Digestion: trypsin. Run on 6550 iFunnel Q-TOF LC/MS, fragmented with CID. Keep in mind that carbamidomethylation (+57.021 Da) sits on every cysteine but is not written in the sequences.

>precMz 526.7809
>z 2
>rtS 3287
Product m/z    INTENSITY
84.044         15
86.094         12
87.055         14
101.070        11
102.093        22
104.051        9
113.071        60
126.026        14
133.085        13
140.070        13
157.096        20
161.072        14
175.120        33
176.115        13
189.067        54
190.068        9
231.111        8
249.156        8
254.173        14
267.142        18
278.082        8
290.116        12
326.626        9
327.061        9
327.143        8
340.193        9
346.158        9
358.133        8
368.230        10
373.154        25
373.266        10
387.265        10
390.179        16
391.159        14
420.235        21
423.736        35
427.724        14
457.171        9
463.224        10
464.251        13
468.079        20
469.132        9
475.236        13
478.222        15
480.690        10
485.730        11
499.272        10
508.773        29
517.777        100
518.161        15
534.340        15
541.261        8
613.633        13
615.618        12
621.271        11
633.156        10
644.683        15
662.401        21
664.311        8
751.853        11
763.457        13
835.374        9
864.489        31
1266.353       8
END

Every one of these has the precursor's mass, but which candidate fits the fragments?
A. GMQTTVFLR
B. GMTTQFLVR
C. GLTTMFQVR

B

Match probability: 0.99
Fragment matches: 84.04 = imm Q-NH3; 86.09 = imm L/I; 101.07 = imm Q; 104.05 = imm M; 161.07 = a(2); 175.12 = y(1); 189.07 = b(2); 290.12 = b(3); 373.15 = b(4)-H2O; 387.27 = y(3); 391.16 = b(4); 517.78 = prec-H2O(2+); 534.34 = y(4); 662.40 = y(5); 763.46 = y(6); 864.49 = y(7)